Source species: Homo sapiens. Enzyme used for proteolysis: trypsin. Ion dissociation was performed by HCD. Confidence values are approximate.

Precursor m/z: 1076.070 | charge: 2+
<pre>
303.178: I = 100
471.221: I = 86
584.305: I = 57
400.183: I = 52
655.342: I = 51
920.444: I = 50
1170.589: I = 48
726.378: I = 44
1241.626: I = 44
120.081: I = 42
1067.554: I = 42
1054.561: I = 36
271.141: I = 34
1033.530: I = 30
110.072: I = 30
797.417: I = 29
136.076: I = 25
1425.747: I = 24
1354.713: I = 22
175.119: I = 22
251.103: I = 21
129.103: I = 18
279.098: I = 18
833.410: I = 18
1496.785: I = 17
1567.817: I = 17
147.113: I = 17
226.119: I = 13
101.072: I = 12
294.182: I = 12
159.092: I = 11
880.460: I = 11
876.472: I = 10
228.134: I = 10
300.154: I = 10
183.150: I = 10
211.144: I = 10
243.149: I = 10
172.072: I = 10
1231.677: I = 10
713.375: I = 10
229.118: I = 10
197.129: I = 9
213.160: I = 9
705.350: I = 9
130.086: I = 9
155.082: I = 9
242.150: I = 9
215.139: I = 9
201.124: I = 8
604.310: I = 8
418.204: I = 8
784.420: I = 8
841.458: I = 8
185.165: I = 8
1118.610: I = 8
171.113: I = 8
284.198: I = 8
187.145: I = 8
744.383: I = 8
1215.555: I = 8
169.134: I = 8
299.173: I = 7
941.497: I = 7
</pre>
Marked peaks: y2 303.178, b5 471.221, b6 584.305, b4 400.183, b7 655.342, y9 920.444, y11 1170.589, b8 726.378, y12 1241.626, parent-NH3^2 1067.554, b3 271.141, y10 1033.530, imm H 110.072, b9 797.417, y14 1425.747, y13 1354.713, y1 175.119, y8 833.410, y15 1496.785, y16 1567.817, imm Q 101.072, y18^2 876.472, int. AVE 300.154, a3 243.149, b2 172.072, b13 1231.677, y14^2 713.375, int. VE 229.118, y6 705.350, int. IS 201.124, y5 604.310, y3 418.204, y16^2 784.420, int. AV 171.113
Candidate peptides:
- [+43.0058]-GAVEALAAALAHISGATSVDQR (prob. 99%)
Mods: carbamylation on the N-terminus | Calculated mass: 2150.1080 Da | Share of listed intensity explained: 71% | Order taken from the database: G1-A2, G15-A16, S18-V19